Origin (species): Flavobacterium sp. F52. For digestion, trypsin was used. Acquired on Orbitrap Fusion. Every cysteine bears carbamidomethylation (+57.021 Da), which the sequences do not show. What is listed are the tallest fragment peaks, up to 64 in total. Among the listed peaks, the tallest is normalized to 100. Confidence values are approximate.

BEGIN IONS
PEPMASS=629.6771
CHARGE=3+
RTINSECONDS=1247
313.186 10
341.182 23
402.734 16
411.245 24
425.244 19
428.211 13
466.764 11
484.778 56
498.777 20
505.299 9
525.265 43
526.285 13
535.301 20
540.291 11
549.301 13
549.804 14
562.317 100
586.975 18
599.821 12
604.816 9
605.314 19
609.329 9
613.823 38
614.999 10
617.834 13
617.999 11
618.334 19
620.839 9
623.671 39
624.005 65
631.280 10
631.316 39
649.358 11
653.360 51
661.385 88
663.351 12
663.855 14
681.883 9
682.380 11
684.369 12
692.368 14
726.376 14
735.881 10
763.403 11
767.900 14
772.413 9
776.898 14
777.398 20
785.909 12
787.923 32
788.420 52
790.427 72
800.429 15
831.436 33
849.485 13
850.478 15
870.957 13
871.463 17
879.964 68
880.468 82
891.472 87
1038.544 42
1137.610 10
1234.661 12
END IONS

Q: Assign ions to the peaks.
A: 313.186 b3, 341.182 int PDK, 425.244 b8++, 428.211 int SPDK, 498.777 b9++, 505.299 y5, 525.265 b5, 540.291 b10-H2O++, 549.301 b10++, 549.804 b10++ M+1, 562.317 y6, 586.975 y17+++, 604.816 b11-H2O++, 605.314 b11-NH3++, 613.823 b11++, 617.834 y12++, 618.334 y12++ M+1, 623.671 p-H2O+++, 624.005 p-NH3+++, 653.360 b6, 661.385 y7, 663.351 b12++, 663.855 b12++ M+1, 681.883 y13++, 682.380 y13++ M+1, 684.369 int PDKPVF, 726.376 b14-H2O++, 772.413 y8-H2O, 776.898 b15-H2O++, 777.398 b15-NH3++, 785.909 b15++, 787.923 y15++, 788.420 y15++ M+1, 790.427 y8, 831.436 y16++, 849.485 b8, 870.957 b17++, 871.463 b17++ M+1, 879.964 y17++, 880.468 y17++ M+1, 891.472 y9, 1038.544 y10, 1137.610 y11, 1234.661 y12

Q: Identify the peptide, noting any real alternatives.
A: KPSPDKPVFTEVGSTVAK
Match probability: 0.99
Next best: nothing close